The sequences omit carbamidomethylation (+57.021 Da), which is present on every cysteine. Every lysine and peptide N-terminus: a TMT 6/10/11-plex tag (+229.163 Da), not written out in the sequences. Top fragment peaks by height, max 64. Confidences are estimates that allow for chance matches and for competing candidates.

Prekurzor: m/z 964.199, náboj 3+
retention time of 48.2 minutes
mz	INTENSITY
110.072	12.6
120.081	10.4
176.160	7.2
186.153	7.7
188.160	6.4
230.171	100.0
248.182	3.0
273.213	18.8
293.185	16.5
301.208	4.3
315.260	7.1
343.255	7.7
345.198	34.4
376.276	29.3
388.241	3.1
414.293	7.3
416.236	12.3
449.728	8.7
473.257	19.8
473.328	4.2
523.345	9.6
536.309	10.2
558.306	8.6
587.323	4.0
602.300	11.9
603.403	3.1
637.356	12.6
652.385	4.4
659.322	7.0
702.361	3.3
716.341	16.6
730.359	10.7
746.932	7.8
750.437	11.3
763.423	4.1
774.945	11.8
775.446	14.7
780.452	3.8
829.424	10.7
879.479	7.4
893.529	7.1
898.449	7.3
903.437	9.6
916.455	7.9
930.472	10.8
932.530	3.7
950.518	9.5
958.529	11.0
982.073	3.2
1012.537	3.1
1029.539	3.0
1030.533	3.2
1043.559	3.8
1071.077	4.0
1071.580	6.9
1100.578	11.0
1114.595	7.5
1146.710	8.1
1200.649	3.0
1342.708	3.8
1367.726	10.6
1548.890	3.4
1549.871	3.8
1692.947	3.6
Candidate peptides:
  DAGEGGLSLAVE[+14.0157]GPSKAEITCK: 85%
Molecular formula: C116[13C]12H215N28[15N]3O41S; Intensity explained: 59%; Bonds covered: 17 of 21; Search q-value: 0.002; Protein's organism: Mus musculus; Neutral mass: 2889.575 Da; Order not fixed by the main ion series: V11-E12, G13-K16
Peak identities: 230.171: intact tag; 345.198: b1; 376.276: y1; 388.241: a2; 416.236: b2; 473.257: b3; 536.309: y2; 602.300: b4; 637.356: y3; 659.322: b5; 716.341: b6; 750.437: y4; 774.945: y10 2+; 775.446: y10 2+ isotope; 829.424: b7; 879.479: y5; 898.449: b8-H2O; 916.455: b8; 950.518: y6; 958.529: precursor-NH3 3+; 1029.539: b9; 1071.077: b18 2+; 1071.580: b18 2+ isotope; 1100.578: b10; 1342.708: b12; 1548.890: y10

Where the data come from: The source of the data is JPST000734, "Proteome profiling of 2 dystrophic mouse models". Organism: Mus musculus. The proteins had been digested by trypsin. Fragmentation by HCD; spectra measured on Q Exactive.